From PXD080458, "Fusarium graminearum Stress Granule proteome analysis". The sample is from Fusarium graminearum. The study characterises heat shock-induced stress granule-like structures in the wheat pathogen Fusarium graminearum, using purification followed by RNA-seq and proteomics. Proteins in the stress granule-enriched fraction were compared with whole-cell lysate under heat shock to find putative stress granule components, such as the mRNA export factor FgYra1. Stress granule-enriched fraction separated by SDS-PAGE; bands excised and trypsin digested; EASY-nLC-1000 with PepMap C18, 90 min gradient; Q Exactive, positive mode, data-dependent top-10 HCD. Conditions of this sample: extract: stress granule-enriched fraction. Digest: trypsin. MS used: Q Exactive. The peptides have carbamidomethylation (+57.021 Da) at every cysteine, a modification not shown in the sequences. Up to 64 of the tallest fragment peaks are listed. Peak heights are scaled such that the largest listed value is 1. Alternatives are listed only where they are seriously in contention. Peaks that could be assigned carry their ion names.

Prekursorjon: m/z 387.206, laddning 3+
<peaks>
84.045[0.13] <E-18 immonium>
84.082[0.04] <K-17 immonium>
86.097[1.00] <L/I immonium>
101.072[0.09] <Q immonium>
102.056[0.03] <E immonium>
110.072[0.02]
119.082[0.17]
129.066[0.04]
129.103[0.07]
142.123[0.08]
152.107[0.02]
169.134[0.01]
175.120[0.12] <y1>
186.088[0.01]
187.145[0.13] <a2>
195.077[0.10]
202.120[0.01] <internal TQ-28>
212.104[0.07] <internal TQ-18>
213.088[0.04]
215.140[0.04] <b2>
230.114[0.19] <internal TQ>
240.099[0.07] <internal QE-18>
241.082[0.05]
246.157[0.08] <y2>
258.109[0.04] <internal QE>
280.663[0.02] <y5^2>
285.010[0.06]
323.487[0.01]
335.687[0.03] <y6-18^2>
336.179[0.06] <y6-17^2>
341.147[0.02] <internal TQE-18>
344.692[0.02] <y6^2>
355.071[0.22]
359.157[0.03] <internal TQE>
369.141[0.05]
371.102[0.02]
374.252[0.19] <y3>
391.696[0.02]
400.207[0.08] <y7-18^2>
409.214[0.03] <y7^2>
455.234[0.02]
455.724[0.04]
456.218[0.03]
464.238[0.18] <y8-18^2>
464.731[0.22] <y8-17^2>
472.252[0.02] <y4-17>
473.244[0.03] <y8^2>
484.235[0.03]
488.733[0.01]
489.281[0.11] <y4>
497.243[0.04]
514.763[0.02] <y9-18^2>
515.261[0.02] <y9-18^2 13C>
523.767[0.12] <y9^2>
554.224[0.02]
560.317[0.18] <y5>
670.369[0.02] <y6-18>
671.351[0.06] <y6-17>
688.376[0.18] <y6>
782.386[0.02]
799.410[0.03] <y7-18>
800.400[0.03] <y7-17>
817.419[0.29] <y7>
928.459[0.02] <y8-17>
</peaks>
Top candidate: ITQEQADKAR
Confidence: high, 99%
Calculated monoisotopic mass: 1158.5993 Da
Share of listed intensity explained: 77%
Bond coverage: 9 of 9
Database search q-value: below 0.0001
Protein: 3-hydroxybutyryl-CoA dehydrogenase (FUG_LOCUS104036, A0A2H3FLK2)
Position in protein: 89-98
Neutral mass: 1158.596 Da
Residues whose order the peaks leave open: none